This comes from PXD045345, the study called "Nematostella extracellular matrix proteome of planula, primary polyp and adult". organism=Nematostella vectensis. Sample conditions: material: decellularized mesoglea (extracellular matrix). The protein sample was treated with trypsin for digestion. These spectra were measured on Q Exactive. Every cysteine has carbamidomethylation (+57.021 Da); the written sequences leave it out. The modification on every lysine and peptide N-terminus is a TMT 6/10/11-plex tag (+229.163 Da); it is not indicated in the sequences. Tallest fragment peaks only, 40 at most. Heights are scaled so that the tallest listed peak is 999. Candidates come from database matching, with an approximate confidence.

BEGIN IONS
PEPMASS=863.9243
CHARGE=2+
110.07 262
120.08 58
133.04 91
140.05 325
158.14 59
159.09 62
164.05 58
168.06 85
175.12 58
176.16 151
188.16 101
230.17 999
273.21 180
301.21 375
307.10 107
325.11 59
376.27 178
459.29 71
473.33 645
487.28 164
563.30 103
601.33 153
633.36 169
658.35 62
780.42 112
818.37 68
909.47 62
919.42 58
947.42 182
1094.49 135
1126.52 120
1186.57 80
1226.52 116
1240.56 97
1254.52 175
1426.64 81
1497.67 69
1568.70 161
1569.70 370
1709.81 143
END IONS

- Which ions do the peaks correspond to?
  cleaved tag (230.17), y2 (473.33), b1 (301.21), b6 (947.42), a1 (273.21), y1 (376.27), b8 (1254.52), y3 (633.36), b2 (487.28), b3 (601.33), b7 (1094.49), y7 (1126.52), a8 (1226.52), y4 (780.42), y8 (1240.56), C(cam) immonium (133.04), y9 (1426.64), a2 (459.29), b5 (818.37), b4 (658.35), y5 (909.47), W immonium (159.09), a6 (919.42), F immonium (120.08)

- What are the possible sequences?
  AWNGCEFCPK 99%

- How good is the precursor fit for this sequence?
  Compared with the calculated m/z (863.9259), the error amounts to -1.9 ppm.

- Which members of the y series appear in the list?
  y1, y2, y3, y4, y5, y7, y8 and y9.

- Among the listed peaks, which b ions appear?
  b1, b2, b3, b4, b5, b6, b7 and b8.